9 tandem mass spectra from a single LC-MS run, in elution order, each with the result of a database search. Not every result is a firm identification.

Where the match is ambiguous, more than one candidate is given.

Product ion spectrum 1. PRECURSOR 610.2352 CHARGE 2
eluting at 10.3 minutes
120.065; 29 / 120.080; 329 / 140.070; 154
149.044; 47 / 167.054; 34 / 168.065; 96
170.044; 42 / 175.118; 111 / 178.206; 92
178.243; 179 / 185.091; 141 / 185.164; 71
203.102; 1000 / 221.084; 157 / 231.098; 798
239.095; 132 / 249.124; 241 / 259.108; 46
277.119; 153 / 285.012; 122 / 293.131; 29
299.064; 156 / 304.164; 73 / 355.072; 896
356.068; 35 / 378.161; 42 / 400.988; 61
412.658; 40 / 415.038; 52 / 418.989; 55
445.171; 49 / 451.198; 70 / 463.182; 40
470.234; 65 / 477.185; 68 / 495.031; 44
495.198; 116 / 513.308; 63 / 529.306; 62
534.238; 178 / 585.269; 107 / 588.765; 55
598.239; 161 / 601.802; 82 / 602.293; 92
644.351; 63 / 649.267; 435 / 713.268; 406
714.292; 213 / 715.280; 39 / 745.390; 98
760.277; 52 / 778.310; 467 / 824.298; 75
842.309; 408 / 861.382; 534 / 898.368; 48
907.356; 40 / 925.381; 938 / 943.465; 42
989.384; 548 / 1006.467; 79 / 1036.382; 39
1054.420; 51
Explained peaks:
y1 +R: 175.118
y2 +E: 304.164
y3 +M(ox): 451.198
y4 +M(ox): 598.239
y5 +D: 713.268
y6 +E: 842.309
y7 +F: 989.384
y7++: 495.198
b2 +TE: 231.098
b3 +F: 378.161
y4-CH4SO: 534.238
y5-CH4SO: 649.267
y6-CH4SO: 778.310
y6-H2O: 824.298
y6-H2O++: 412.658
y7-CH4SO: 925.381
y8-CH4SO: 1054.420
a2: 203.102
immonium F: 120.080
Best match: TEFEDM(ox)M(ox)ER
ID confidence: firm, 99%
Runners-up: nothing close
Chemical formula: C48H74N12O21S2
Monoisotopic mass: 1218.4533 Da
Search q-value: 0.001
Protein match: Uncharacterized protein (I4F81_010213, A0ACC3CD10)
Order not fixed by the main ion series: T1-E2

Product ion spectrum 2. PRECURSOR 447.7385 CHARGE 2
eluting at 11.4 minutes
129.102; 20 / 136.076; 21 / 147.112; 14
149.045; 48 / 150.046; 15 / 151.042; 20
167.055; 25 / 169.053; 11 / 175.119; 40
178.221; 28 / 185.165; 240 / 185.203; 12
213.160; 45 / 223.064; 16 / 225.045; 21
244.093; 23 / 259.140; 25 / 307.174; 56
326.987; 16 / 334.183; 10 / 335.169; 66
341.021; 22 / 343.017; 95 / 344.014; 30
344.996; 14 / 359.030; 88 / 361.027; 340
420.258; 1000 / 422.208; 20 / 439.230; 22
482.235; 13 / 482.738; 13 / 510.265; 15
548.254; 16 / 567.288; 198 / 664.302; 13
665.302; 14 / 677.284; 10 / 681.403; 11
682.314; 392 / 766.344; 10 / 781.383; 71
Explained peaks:
y1 +R: 175.119
y3 +YT: 439.230
y4 +A: 510.265
y5 +G: 567.288
y6 +D: 682.314
y7 +V: 781.383
b2 +LV: 213.160
y2-NH3: 259.140
y3-NH3: 422.208
y6-H2O: 664.302
a2: 185.165
internal DGA: 244.093
immonium Y: 136.076
Best match: LVDGAYTR
ID confidence: firm, 99%
Runners-up: nothing close
Chemical formula: C39H63N11O13
Monoisotopic mass: 893.4607 Da
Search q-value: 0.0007
Protein match: Uncharacterized protein (I4F81_001363, A0ACC3BMM8)
Order not fixed by the main ion series: Y6-T7

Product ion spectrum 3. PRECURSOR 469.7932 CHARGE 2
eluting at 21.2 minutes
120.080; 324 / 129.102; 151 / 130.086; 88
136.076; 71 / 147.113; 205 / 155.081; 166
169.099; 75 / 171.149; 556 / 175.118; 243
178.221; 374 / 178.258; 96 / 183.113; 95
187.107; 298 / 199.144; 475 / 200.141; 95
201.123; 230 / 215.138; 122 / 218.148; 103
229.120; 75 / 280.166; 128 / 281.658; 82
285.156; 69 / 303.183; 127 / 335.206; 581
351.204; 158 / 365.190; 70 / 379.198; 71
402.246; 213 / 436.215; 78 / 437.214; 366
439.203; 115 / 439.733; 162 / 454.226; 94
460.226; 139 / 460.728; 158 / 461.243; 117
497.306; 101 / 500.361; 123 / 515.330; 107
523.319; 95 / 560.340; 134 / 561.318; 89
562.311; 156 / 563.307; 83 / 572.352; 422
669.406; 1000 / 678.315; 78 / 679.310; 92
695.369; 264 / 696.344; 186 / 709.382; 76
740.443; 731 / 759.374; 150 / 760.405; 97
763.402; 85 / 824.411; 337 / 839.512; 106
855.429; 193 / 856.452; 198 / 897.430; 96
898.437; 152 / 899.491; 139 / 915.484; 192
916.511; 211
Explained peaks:
y1 +R: 175.118
y4 +VGA: 402.246
y5 +I: 515.330
y6 +G: 572.352
y7 +P: 669.406
y7++: 335.206
y8 +A: 740.443
y9 +V: 839.512
b2 +VV: 199.144
a2: 171.149
Best match: VVAPGIVGAR
ID confidence: firm, 99%
Runners-up: nothing close
Chemical formula: C42H75N13O11
Monoisotopic mass: 937.5709 Da
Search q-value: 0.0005
Protein match: Uncharacterized protein (I4F81_011739, A0ACC3CGP5)
Order not fixed by the main ion series: V7-A9

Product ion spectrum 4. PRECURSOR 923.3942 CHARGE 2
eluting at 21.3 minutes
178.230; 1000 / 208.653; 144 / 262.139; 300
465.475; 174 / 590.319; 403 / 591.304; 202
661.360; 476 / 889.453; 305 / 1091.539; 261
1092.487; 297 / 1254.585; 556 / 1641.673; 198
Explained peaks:
y2 +DK: 262.139
y5 +TNI: 590.319
y6 +A: 661.360
y8 +EV: 889.453
y10 +SD: 1091.539
y11 +Y: 1254.585
Best match: GM(ox)GGGSEYSDEVATNIDK
ID confidence: good, 90%
Runners-up: nothing close
Chemical formula: C74H116N20O33S
Monoisotopic mass: 1844.7734 Da
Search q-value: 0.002
Order not fixed by the main ion series: G1-E7, S9-D10, E11-V12, T14-I16, D17-K18

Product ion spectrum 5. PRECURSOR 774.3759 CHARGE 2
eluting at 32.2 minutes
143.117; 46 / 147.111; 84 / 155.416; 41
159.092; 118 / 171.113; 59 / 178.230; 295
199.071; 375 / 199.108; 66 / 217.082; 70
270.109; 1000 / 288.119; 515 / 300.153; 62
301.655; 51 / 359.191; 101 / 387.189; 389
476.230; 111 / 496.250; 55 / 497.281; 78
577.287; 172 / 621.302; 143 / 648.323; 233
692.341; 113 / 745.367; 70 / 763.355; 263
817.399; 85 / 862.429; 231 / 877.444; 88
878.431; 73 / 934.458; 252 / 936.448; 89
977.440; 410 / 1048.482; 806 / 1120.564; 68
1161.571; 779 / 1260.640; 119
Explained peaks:
y1 +K: 147.111
y4 +AEE: 476.230
y5 +T: 577.287
y6 +A: 648.323
y7 +D: 763.355
y8 +V: 862.429
y9 +D: 977.440
y10 +A: 1048.482
y11 +L: 1161.571
y12 +V: 1260.640
b2 +DT: 217.082
b3 +A: 288.119
b4 +V: 387.189
b2-H2O: 199.071
b3-H2O: 270.109
internal AV-CO: 143.117
internal AV: 171.113
Best match: DTAVLADVDATAEEK
ID confidence: firm, 99%
Runners-up: nothing close
Chemical formula: C64H106N16O28
Monoisotopic mass: 1546.7362 Da
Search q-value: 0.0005
Protein match: Uncharacterized protein (I4F81_003466, A0ACC3BSA1)
Order not fixed by the main ion series: D1-T2, A12-E14

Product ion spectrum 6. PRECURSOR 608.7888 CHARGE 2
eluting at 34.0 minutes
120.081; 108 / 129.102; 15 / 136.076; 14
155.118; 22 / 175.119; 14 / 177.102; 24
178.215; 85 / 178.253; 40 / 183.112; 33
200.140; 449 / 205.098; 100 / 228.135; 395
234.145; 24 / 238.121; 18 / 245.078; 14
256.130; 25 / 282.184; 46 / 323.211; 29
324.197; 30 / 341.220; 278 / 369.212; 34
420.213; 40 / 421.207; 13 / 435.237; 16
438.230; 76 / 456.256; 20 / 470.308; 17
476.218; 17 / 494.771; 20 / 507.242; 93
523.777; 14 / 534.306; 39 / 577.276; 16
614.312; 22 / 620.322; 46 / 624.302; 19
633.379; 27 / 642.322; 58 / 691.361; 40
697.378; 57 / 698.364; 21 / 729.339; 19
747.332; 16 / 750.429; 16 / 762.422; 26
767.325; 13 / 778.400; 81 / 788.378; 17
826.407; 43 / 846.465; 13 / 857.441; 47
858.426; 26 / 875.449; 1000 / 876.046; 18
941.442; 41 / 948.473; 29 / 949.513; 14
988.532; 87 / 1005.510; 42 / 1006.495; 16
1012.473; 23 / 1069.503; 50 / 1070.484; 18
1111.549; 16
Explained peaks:
y1 +R: 175.119
y3 +M(ox)L: 435.237
y4 +V: 534.306
y5 +Y: 697.378
y6 +E: 826.407
y7 +D: 941.442
y8 +A: 1012.473
y9 +G: 1069.503
b2 +FG: 205.098
y4-CH4SO: 470.308
y8-CH4SO: 948.473
a2: 177.102
immonium F: 120.081
immonium Y: 136.076
Best match: FGADEYVM(ox)LR
ID confidence: good, 90%
Runners-up: nothing close
Chemical formula: C54H81N13O17S
Monoisotopic mass: 1215.5594 Da
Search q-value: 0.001
Protein match: Uncharacterized protein (I4F81_006046, A0ACC3BZM7)
Order not fixed by the main ion series: M8-L9
Probably co-isolated: NLIPSALSGESK (2+), giving b2 228.135, y2 234.145, b3 341.220, y5 507.242, y6 620.322, y7 691.361, y9 875.449, y10 988.532

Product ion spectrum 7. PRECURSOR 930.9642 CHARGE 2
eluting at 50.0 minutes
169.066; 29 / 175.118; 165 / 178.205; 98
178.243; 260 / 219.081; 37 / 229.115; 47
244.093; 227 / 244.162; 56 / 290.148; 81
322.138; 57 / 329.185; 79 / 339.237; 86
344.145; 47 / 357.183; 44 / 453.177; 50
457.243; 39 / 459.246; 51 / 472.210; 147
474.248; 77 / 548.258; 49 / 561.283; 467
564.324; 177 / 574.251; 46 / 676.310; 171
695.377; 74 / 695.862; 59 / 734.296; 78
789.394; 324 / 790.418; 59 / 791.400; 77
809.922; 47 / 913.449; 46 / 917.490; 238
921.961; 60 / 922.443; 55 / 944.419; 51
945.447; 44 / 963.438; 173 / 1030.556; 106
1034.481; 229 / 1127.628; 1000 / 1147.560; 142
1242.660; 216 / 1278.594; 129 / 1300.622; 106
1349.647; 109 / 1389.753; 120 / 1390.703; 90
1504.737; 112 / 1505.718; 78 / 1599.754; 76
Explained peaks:
y1 +R: 175.118
y4 +PAM: 474.248
y5 +S: 561.283
y6 +D: 676.310
y7 +L: 789.394
y8 +K: 917.490
y8++: 459.246
y9 +L: 1030.556
y10 +P: 1127.628
y10++: 564.324
y11 +D: 1242.660
y12++ +F: 695.377
y13 +D: 1504.737
b3 +AGD: 244.093
b4 +L: 357.183
b5 +D: 472.210
b7 +FD: 734.296
b9 +PL: 944.419
b12 +KLD: 1300.622
a4: 329.185
parent-H2O++: 921.961
parent-NH3++: 922.443
internal PLK: 339.237
internal DLD: 344.145
Best match: AGDLDFDPLKLDSPAMR
ID confidence: firm, 99%
Runners-up: nothing close
Chemical formula: C81H129N21O27S
Monoisotopic mass: 1859.9087 Da
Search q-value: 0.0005
Protein match: Uncharacterized protein (I4F81_008238, A0ACC3C6D4)
Order not fixed by the main ion series: A1-D3, P14-M16
Probably co-isolated: YVSYAMIAGDSSVLDDR (2+), giving y2 290.148, y9 963.438, y10 1034.481, y11 1147.560, y12 1278.594, y13 1349.647

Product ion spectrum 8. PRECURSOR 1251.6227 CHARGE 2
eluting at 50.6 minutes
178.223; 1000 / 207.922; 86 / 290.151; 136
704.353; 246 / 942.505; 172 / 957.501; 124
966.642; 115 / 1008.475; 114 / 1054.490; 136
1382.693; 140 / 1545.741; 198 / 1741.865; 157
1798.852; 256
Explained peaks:
y10: 1054.490
y13 +TNI: 1382.693
y14 +Y: 1545.741
y16 +PV: 1741.865
y17 +G: 1798.852
b6: 704.353
b9 +GPV: 957.501
Best match: KAFLEDGPVYTNISGGPHMIENL
ID confidence: tentative, 60%
Runners-up: another sequence or form, tentative, 40%

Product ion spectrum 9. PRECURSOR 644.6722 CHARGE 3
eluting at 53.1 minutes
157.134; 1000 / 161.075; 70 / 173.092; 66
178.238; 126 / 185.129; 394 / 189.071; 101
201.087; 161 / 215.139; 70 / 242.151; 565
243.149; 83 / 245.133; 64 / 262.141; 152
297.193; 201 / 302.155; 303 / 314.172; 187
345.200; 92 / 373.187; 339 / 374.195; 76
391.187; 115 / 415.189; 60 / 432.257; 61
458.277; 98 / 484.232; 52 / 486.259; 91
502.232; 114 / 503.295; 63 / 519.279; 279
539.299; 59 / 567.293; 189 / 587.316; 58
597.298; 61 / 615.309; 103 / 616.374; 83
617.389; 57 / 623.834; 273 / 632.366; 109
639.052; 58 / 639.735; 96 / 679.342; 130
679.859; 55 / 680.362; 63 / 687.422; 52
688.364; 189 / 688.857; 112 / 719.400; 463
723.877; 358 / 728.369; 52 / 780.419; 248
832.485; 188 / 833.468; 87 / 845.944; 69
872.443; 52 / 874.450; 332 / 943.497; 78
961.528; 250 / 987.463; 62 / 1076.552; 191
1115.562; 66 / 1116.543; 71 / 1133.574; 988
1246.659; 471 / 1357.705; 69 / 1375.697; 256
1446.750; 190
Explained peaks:
y2 +DK: 262.141
y3 +E: 391.187
y4 +K: 519.279
y5 +I: 632.366
y6 +S: 719.400
y7 +I: 832.485
y8 +E: 961.528
y9 +D: 1076.552
y10 +G: 1133.574
y10++: 567.293
y11 +L: 1246.659
y11++: 623.834
y12 +E: 1375.697
y12++: 688.364
y13 +A: 1446.750
y13++: 723.877
y14++ +L: 780.419
y15++ +M: 845.944
y16++ +G: 874.450
b2 +AL: 185.129
b3 +G: 242.151
b4 +M: 373.187
y10-H2O: 1115.562
y10-NH3: 1116.543
y12-H2O: 1357.705
y12-H2O++: 679.342
b6-H2O: 539.299
a2: 157.134
a4: 345.200
internal GM-CO: 161.075
internal AE-CO: 173.092
internal GM: 189.071
internal AE: 201.087
internal ML: 245.133
internal LGM: 302.155
internal LAE: 314.172
internal ELGD: 415.189
internal IKED: 486.259
Best match: ALGMLAELGDEISIKEDK
ID confidence: firm, 99%
Runners-up: nothing close
Chemical formula: C83H142N20O30S
Monoisotopic mass: 1930.9921 Da
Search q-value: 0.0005
Protein match: Uncharacterized protein (I4F81_009977, A0ACC3CBZ5)
Order not fixed by the main ion series: A1-L2, D17-K18

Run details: The analysed material came from Pyropia haitanensis. Recorded for this sample: material: thalli; treatment: desiccation to 5% relative water content. The enzyme used for digestion was trypsin. Mass spectrometer Orbitrap Fusion Lumos, fragmentation HCD.